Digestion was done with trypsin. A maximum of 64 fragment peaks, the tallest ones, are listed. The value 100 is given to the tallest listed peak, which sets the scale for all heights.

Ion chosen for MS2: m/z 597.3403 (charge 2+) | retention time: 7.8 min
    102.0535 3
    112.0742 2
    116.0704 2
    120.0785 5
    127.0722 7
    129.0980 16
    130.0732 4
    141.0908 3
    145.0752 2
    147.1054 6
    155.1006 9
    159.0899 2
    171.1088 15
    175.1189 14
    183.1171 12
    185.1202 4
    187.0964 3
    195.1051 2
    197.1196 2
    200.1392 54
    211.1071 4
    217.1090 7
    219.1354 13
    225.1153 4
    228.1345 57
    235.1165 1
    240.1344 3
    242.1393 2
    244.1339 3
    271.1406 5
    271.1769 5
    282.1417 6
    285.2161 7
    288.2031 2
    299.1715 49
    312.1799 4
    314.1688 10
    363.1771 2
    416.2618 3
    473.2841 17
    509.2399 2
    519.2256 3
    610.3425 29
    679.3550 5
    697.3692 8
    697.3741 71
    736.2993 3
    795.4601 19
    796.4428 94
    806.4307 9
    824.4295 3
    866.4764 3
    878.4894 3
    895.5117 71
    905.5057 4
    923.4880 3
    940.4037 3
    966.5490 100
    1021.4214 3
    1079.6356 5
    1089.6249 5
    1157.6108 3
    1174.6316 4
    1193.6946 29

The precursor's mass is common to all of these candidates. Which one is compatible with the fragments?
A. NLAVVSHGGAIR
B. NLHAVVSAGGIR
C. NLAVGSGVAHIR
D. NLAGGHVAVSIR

NLAVVSHGGAIR, candidate A. Ion types: b and y; matched: 12 for A, 6 for B, 8 for C and 7 for D.

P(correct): 0.99
Marked peaks: 966.55: y10, 796.44: y8, 697.37: y7, 895.51: y9, 228.13: b2, 200.14: a2, 299.17: b3, 610.34: y6, 473.28: y5, 175.12: y1, 282.14: b3-NH3, 271.18: a3, 1079.64: y11, 211.11: b2-NH3, 878.49: y9-NH3, 416.26: y4, 288.20: y2